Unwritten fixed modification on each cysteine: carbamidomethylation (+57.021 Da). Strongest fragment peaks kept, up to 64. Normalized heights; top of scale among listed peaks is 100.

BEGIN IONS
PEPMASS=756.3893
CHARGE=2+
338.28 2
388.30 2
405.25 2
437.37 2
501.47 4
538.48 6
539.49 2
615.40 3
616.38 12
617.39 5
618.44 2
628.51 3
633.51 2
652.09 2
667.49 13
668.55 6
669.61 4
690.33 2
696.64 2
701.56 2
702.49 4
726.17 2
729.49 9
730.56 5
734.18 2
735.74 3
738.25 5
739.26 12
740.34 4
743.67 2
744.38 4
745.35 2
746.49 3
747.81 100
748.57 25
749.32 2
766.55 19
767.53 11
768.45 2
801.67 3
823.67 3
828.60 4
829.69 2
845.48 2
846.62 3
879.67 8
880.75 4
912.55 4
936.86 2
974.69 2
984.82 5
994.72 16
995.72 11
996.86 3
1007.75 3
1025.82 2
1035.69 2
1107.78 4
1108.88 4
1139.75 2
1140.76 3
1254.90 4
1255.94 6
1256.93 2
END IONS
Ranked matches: {"QEFIDIVETVYR": 0.99}
Modified residues: none
Molecular formula: C69H106N16O22
Calculated mass: 1510.7668 Da
Precursor error: -1.8 ppm
Bonds covered: 9 of 11
From protein: Uncharacterized protein YLS8-1 (YLS8-1, D8QT06)
Species: Selaginella moellendorffii
Observed mass: 1510.764 Da
Order taken from the database: Q1-E2, Y11-R12
Peak labels:
- parent-H2O++, 747.81
- y6+, 766.55
- y8+, 994.72
- y5+, 667.49
- b5-NH3+, 616.38
- y8+ isotope, 995.72
- y6+ isotope, 767.53
- b6-NH3+, 729.49
- y7+, 879.67
- y5+ isotope, 668.55
- y4+, 538.48
- b6-NH3+ isotope, 730.56
- b5-NH3+ isotope, 617.39
- b7-NH3+, 828.60
- b4-NH3+, 501.47
- y10+, 1254.90
- y9+, 1107.78
- y7+ isotope, 880.75
- b6+, 746.49
- b5-H2O+, 615.40
- b3+, 405.25
- b7+, 845.48
- y2+, 338.28
- b5+, 633.51
- b7-NH3+ isotope, 829.69
- y4+ isotope, 539.49
- b8+, 974.69
- y3+, 437.37
- b3-NH3+, 388.30

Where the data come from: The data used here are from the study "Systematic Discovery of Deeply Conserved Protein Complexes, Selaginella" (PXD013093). Sample origin: Selaginella moellendorffii. Digestion enzyme: trypsin. The mass spectrometer used for acquisition was Orbitrap Fusion Lumos. Expect fragment mass errors of up to 0.5 m/z.